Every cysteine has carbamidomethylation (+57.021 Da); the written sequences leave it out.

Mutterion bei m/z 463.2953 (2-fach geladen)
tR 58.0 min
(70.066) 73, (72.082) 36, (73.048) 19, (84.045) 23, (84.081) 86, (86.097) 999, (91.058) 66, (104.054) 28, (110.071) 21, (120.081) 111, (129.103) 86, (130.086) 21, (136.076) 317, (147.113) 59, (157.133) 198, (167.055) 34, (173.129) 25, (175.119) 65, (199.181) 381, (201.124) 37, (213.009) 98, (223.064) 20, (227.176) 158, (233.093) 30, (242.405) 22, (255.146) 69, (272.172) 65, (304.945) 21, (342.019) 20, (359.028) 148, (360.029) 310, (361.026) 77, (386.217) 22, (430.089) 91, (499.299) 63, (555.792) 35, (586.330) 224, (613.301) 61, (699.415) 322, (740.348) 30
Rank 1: LLLSINPR (prob. 0.99)
Formula: C42H76N12O11; Monoisotopic mass: 924.5757 Da; Precursor error: +0.4 ppm; Explained intensity: 55%; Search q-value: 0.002; Neutral mass: 924.576 Da
Assigned peaks: y1 (175.119), y2 (272.172), y3 (386.217), y4 (499.299), y5 (586.330), y6 (699.415), b2 (227.176), y2-NH3 (255.146), a2 (199.181), int. LS-CO (173.129), int. LS (201.124), imm(P) (70.066), imm(L/I) (86.097)

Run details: The sample material stems from Dreissena polymorpha. The study looks for immune proteins of the zebra mussel Dreissena polymorpha by exposing pooled hemolymph ex vivo for 4 h to the protozoan Cryptosporidium parvum or to RNA poly I:C (a virus mimic), against unexposed controls. Hemocytes and plasma were analysed separately by label-free shotgun proteomics, with five replicates per condition and compartment. The proteins underwent trypsin digestion. The peptides were measured on Q Exactive HF.